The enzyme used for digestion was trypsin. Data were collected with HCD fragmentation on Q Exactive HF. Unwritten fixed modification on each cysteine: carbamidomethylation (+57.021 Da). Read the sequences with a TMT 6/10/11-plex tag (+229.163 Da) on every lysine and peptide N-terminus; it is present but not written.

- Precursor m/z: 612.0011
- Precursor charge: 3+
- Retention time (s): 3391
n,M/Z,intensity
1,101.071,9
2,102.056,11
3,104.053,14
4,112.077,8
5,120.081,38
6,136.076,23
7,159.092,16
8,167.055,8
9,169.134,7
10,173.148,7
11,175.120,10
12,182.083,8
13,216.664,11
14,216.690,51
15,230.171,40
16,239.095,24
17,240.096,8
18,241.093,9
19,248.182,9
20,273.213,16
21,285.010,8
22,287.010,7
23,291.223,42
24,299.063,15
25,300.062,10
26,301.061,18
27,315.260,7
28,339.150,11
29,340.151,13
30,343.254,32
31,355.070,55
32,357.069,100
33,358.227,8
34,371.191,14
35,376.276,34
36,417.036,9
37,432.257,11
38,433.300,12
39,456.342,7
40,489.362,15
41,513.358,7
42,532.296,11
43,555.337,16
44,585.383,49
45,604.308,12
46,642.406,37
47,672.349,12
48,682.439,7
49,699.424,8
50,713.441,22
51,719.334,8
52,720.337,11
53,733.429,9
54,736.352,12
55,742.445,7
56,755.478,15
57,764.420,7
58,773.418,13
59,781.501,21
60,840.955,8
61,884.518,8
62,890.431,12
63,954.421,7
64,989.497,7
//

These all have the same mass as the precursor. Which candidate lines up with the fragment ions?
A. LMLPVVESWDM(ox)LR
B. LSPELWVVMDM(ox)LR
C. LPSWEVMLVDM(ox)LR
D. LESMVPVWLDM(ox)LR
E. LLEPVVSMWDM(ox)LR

LLEPVVSMWDM(ox)LR (E). Matched fragment ions of the b and y series: 3 for A, 2 for B, 2 for C, 2 for D and 8 for E.

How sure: high
Assignments: y1 +R = 175.120 | y5 = 736.352 | y7 +SM = 954.421 | b1 +L = 343.254 | b2 +L = 456.342 | b3 +E = 585.383 | b4 +P = 682.439 | b5 +V = 781.501 | y5-CH4SO = 672.349 | y8-CH4SO = 989.497 | a1 = 315.260 | immonium E = 102.056 | immonium M = 104.053 | immonium W = 159.092 | whole tag = 230.171